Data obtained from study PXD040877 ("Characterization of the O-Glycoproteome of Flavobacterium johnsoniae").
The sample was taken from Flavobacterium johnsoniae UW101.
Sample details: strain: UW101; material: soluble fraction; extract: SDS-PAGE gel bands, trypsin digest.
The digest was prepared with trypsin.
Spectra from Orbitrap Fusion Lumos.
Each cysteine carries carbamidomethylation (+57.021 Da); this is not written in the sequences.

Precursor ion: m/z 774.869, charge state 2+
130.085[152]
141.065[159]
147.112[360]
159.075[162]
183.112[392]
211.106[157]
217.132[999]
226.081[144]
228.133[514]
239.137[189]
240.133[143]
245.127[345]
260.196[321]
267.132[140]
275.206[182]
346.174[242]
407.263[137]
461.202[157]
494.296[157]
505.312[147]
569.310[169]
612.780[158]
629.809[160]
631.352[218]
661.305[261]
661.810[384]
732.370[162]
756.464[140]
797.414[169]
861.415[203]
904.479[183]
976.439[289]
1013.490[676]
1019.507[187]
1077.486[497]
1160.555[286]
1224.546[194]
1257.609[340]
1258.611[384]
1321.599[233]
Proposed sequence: INPFTDEYFM[+15.9949]KK
Confidence: 0.99
Alternatives: none
Modified residues: oxidation on M10
Explained intensity: 60%
Bonds covered: 9 of 11
Protein: tRNA-specific adenosine deaminase (tadA, A5FJQ9)
Location: 2-13
Organism: Flavobacterium johnsoniae
Precursor neutral mass: 1547.723 Da
Stretches of unproven order: I1-N2, F9-M10
Explained peaks: 130.09 y1-NH3, 147.11 y1, 211.11 b2-NH3, 228.13 b2, 275.21 y2, 346.17 internal PFT, 461.20 internal PFTD, 505.31 y4-CH4SO, 569.31 y4, 612.78 y9 2+, 661.31 y10 2+, 661.81 y10 2+ iso1, 732.37 y5, 797.41 y6-CH4SO, 861.42 y6, 976.44 y7, 1013.49 y8-CH4SO, 1077.49 y8, 1160.56 y9-CH4SO, 1224.55 y9, 1257.61 y10-CH4SO, 1258.61 y10-CH4SO iso1, 1321.60 y10